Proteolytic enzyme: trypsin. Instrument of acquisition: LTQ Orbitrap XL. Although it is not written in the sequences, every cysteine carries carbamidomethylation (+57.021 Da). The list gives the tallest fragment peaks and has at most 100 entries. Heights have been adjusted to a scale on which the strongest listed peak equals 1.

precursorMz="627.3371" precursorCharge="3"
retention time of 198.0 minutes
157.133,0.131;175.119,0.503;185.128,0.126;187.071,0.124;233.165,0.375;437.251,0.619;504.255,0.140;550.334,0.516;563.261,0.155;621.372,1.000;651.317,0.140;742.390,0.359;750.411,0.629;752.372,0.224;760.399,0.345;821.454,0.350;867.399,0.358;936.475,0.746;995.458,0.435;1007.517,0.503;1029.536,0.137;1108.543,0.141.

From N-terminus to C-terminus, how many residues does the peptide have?
It contains 17 residues.

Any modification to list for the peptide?
No modification to report.

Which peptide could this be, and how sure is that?
- ENKFGIAIADAEAIYVR: 99%

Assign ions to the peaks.
175.119,y1
437.251,y3
550.334,y4
621.372,y5
750.411,y6
821.454,y7
936.475,y8
1007.517,y9
760.399,b7
742.390,b7-H2O
157.133,int(IA-CO)
185.128,int(IA)
187.071,int(AD)
Probably mixed in: FIMGNPLIQDTFNTNR [z=3] - y4 504.255, b5 563.261, y5 651.317, y6 752.372, y7 867.399, y8 995.458, y9 1108.543